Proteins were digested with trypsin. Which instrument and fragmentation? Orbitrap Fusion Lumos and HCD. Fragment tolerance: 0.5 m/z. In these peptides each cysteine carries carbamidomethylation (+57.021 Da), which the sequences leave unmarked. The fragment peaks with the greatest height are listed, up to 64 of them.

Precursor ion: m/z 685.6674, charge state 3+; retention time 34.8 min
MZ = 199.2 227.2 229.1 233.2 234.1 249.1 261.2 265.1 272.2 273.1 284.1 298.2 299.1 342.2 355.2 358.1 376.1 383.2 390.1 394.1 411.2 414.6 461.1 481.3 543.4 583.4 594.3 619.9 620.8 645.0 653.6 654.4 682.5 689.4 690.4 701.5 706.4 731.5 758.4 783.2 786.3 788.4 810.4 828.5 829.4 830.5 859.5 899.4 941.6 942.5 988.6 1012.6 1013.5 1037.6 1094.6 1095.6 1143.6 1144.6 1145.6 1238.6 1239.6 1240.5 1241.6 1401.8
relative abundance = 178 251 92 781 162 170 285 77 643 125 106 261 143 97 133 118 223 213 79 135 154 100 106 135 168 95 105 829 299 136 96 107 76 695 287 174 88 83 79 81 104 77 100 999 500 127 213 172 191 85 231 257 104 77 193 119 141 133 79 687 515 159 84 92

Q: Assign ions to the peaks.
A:
233.2: a2
261.2: b2
390.1: b3
394.1: y3
481.3: y4
594.3: y5
619.9: y11^2+
654.4: b5
701.5: y12^2+
731.5: y6 or b12^2+
783.2: y13^2+
788.4: b13^2+
810.4: y7-H2O
828.5: y7
829.4: y7 isotope
941.6: y8
942.5: y8 isotope
1012.6: y9
1013.5: y9 isotope
1238.6: y11
1239.6: y11 isotope
1401.8: y12

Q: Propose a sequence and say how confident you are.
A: FIETYYPEAIPHLSSCK
Assignment confidence: very strong, 99%
Competing matches: nothing close

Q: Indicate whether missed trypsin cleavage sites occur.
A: No missed sites.

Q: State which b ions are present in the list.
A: b2, b3, b5 and b13.

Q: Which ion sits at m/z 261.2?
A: m/z 261.2 is identified as b2, representing the first 2 residues (FI), charge 1+.

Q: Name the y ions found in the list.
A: y3, y4, y5, y7, y8, y9, y11, y12 and y13.